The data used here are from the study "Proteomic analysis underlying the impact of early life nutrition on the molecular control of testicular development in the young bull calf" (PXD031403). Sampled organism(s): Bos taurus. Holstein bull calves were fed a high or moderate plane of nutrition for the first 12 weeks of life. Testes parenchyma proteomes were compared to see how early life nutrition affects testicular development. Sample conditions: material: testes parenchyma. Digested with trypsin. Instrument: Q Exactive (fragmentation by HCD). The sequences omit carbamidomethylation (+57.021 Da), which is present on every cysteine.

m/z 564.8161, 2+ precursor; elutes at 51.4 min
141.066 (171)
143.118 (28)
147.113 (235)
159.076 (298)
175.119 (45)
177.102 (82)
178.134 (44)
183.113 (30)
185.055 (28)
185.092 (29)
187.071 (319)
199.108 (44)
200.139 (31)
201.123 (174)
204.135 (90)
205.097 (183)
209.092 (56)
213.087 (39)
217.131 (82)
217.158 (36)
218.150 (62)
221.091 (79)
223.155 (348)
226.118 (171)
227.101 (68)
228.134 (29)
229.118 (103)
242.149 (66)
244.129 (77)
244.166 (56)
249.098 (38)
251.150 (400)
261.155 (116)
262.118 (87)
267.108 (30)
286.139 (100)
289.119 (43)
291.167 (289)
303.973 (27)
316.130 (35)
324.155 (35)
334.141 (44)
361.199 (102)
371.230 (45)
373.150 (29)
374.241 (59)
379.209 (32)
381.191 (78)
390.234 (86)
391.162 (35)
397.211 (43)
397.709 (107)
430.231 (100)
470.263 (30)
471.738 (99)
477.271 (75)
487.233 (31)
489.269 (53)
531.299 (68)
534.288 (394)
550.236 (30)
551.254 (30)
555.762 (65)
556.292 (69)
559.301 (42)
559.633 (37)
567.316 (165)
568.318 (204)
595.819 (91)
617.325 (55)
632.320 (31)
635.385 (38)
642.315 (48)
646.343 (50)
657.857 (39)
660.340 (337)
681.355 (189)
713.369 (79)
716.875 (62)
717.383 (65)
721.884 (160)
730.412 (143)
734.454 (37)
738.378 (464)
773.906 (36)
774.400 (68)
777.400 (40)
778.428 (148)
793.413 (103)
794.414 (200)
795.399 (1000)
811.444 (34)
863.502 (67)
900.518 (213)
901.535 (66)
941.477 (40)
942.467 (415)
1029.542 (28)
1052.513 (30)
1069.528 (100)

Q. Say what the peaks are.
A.
* 147.11 = y1
* 374.24 = y3
* 489.27 = y4
* 617.33 = y5
* 730.41 = y6
* 900.52 = y8
* 1029.54 = y9
* 229.12 = b2
* 286.14 = b3
* 713.37 = y6-NH3
* 738.38 = b7-NH3
* 201.12 = a2

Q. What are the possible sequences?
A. VEGILQDVQK (firm, 99%)

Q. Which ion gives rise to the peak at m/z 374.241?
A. The m/z 374.241 peak is y3, meaning the last 3 residues (VQK), charge 1+.

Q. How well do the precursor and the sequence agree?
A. The calculated m/z is 564.8166, so the error is -0.9 ppm.

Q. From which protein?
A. Regulatory factor X5 (RFX5, E1BGG6), residues 103 to 112.